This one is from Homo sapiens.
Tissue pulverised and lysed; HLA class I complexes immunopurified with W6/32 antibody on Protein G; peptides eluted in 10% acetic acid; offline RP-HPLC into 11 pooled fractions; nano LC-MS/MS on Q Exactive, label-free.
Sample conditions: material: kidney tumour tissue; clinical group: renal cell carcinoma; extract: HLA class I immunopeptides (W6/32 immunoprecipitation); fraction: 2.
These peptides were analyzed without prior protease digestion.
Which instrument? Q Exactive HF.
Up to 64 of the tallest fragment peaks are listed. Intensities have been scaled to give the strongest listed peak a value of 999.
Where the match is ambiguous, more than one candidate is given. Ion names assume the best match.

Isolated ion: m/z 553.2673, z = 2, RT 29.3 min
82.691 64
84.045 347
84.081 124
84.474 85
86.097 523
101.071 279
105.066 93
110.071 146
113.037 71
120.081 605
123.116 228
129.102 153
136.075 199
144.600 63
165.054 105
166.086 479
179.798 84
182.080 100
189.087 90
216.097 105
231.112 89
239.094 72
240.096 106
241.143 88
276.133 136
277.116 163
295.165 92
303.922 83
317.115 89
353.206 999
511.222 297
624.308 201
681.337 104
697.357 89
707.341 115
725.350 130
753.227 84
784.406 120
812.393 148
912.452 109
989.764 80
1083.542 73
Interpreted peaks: 166.086 y1 +F, 240.096 b2 +[Gln->pyro-Glu]-QQ, 511.222 b4 +RD, 624.308 b5 +L, 725.350 b6 +T, 812.393 b7 +S, 276.133 y2-H2O, 277.116 y2-NH3, 707.341 b6-H2O, 84.045 a1, 697.357 a6, 189.087 internal TS, 216.097 internal SQ, 86.097 L/I immonium, 101.071 Q immonium, 120.081 F immonium
Candidate: [Gln->pyro-Glu]-QQRDLTSQF 99%
Mods: cyclisation to pyroglutamate on the N-terminus; Precursor mass error: +0.1 ppm; Explained intensity: 51%; Bonds covered: 6 of 8; Protein match: Protein Niban 1 (NIBAN1, Q9BZQ8); Protein's organism: Homo sapiens; Order taken from the database: Q1-Q2, R3-D4